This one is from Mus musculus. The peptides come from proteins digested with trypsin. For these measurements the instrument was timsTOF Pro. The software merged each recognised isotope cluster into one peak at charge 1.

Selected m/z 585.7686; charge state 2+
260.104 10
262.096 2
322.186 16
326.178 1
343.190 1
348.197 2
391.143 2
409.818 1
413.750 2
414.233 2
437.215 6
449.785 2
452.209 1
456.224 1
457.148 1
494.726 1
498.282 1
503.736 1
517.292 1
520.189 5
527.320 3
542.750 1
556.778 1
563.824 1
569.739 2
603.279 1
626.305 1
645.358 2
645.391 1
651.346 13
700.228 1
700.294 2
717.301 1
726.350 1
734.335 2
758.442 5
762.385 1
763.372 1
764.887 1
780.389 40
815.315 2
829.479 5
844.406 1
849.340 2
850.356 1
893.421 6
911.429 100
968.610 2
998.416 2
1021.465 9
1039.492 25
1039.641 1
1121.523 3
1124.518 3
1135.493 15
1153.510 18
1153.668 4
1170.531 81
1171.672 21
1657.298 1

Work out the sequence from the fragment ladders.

The uncharged mass of the precursor at m/z 585.7686 (2+) is 1169.523 Da.

The y series goes from the C-terminus, and its starting value is water plus a proton (19.018):
y2 322.186: +303.168 = possibly F + R
y3 437.215: +115.029 = D
y 651.346: +214.131 = possibly L/I + T
y 780.389: +129.043 = E
y 911.429: +131.040 = M
y 1039.492: +128.063 = Q
End of the y ladder to MH+: 131.04 = M

We read the b series from the N-terminus, starting from a proton (1.007):
b2 260.104: +259.097 = possibly C(+57.02) + V, or M + Q
b3 391.143: +131.039 = M
b4 520.189: +129.046 = E
b 734.335: +214.146 = possibly L/I + T
Subtracting water and the last b ion from MH+: 418.18 = a gap, not read here

These singly charged ions give only part of the sequence: MQME[gap 214.146]D[gap 303.168].

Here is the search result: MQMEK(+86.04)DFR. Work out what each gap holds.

214.146 = K(+86.04) (calculated 214.132)
303.168 = FR (calculated 303.170)
Whole peptide: calculated 1169.521 Da, measured 1169.523.

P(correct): 0.90
Peaks accounted for: 322.186 is y2, 437.215 is y3, 651.346 is y4, 326.178 is y4^2+, 780.389 is y5, 911.429 is y6, 456.224 is y6^2+, 1039.492 is y7, 260.104 is b2, 391.143 is b3, 520.189 is b4, 734.335 is b5, 849.340 is b6, 762.385 is y5-H2O, 763.372 is y5-NH3, 893.421 is y6-H2O, 1021.465 is y7-H2O, 717.301 is b5-NH3, 1170.531 is p, 603.279 is internal QMEK(+86.04)